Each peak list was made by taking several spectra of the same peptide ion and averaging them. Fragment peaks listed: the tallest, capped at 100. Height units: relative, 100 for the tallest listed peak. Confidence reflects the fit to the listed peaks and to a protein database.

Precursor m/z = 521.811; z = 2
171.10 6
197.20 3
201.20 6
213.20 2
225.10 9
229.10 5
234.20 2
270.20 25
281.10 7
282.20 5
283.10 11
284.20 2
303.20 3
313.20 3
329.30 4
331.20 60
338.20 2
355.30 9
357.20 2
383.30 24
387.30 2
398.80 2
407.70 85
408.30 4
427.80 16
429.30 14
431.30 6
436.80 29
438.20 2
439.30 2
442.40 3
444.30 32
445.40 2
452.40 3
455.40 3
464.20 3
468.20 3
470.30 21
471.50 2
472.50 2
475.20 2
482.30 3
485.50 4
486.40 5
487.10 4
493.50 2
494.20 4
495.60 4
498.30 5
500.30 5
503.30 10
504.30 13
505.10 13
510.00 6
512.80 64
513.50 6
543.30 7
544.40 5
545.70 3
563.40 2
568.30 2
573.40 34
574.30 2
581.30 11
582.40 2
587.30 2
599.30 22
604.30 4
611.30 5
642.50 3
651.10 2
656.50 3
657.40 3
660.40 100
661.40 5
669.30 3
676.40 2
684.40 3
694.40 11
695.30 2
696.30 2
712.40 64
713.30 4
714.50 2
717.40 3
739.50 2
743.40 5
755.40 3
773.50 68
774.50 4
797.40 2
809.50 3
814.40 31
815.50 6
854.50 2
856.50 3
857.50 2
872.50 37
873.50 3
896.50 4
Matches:
1) GIVLSELPSK - 99%
Theoretical neutral mass: 1041.6070 Da
Share of listed intensity explained: 63%
Cleavages seen: 8 of 9
Species: Schizosaccharomyces pombe
Peak labels: 171.10 is b2 | 234.20 is y2 | 270.20 is b3 | 313.20 is y3-H2O | 331.20 is y3 | 355.30 is a4 | 383.30 is b4 | 427.80 is y8-H2O++ | 436.80 is y8++ | 444.30 is y4 | 445.40 is y4 M+1 | 452.40 is b5-H2O | 470.30 is b5 | 512.80 is precursor-H2O++ | 573.40 is y5 | 574.30 is y5 M+1 | 581.30 is b6-H2O | 582.40 is b6-H2O M+1 | 599.30 is b6 | 660.40 is y6 | 661.40 is y6 M+1 | 694.40 is b7-H2O | 695.30 is b7-H2O M+1 | 712.40 is b7 | 713.30 is b7 M+1 | 755.40 is y7-H2O | 773.50 is y7 | 774.50 is y7 M+1 | 809.50 is b8 | 854.50 is y8-H2O | 872.50 is y8 | 873.50 is y8 M+1 | 896.50 is b9

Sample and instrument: Source organism: Schizosaccharomyces pombe. The data were collected using CID fragmentation. Fragments were measured at unit resolution, so match them within 0.5 m/z.